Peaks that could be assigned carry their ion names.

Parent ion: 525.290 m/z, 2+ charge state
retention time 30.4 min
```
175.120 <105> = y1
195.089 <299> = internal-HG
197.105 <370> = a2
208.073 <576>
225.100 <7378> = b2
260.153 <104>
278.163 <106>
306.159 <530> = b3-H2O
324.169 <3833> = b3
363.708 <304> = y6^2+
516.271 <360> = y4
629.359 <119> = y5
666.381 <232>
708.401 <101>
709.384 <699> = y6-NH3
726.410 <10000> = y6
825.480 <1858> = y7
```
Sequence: SHVPIFHGR, very strong, 99%
Mods: none
Elemental formula: C48H72N16O11
Calculated mass: 1048.5566 Da
Backbone bonds with an ion: 5 of 8
Precursor neutral mass: 1048.565 Da
Order not fixed by the main ion series: S1-H2, F6-G8

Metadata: The sample was taken from Homo sapiens. Protease: trypsin. How were the ions fragmented? By HCD.